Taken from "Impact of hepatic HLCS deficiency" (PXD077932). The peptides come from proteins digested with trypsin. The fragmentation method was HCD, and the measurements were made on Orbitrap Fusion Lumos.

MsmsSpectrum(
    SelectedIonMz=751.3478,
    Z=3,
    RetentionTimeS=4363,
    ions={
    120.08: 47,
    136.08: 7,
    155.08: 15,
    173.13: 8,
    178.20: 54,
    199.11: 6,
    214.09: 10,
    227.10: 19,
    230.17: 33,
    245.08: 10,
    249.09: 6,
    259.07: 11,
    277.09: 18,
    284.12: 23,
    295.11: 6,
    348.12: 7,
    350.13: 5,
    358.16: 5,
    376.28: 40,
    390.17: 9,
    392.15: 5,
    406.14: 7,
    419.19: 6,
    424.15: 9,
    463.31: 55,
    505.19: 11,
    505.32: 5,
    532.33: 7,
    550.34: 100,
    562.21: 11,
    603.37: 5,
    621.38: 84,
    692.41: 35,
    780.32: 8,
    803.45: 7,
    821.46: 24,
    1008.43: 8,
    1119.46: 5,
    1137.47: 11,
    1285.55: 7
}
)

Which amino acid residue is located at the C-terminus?
Lysine, symbol K.

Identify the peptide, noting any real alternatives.
GPEYDAFLDEFM(ox)EAASSK(tmt), secure

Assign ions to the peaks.
120.08 = Imm-F | 136.08 = Imm-Y | 155.08 = b2 | 199.11 = internal PE-CO | 227.10 = internal PE | 230.17 = whole tag | 245.08 = internal DE | 249.09 = internal M(ox)E-CO | 259.07 = internal M(ox)E-H2O | 277.09 = internal M(ox)E | 284.12 = b3 | 295.11 = internal FM(ox) | 348.12 = internal M(ox)EA | 350.13 = internal YDA | 358.16 = internal LDE | 376.28 = y1 | 390.17 = internal PEY | 392.15 = internal DEF | 406.14 = internal EFM(ox)-H2O | 424.15 = internal EFM(ox) | 463.31 = y2 | 505.19 = internal PEYD | 532.33 = y3-H2O | 550.34 = y3 | 562.21 = b5 | 603.37 = y4-H2O | 621.38 = y4 | 692.41 = y5 | 780.32 = b7 | 803.45 = y6-H2O | 821.46 = y6 | 1008.43 = b9 | 1119.46 = b10-H2O | 1137.47 = b10